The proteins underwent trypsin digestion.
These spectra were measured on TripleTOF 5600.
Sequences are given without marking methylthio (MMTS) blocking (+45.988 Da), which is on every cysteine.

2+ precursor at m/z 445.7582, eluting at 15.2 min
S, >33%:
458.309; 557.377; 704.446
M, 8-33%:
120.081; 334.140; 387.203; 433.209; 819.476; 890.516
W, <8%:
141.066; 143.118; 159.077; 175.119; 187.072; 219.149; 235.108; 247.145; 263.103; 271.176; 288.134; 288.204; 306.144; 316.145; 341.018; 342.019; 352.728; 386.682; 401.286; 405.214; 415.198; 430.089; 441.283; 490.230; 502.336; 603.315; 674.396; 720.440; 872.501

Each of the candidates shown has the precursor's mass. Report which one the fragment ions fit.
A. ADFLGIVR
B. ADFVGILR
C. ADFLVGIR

The answer is B, ADFVGILR.

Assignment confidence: firm
Explained peaks:
- 175.119: y1+
- 288.204: y2+
- 401.286: y3+
- 458.309: y4+
- 557.377: y5+
- 704.446: y6+
- 352.728: y6++
- 819.476: y7+
- 187.072: b2+
- 334.140: b3+
- 433.209: b4+
- 490.230: b5+
- 603.315: b6+
- 271.176: y2-NH3+
- 441.283: y4-NH3+
- 415.198: b4-H2O+
- 159.077: a2+
- 306.144: a3+
- 405.214: a4+
- 890.516: precursor+
- 219.149: internal FV-CO
- 235.108: internal DF-CO
- 247.145: internal FV
- 263.103: internal DF
- 120.081: F immonium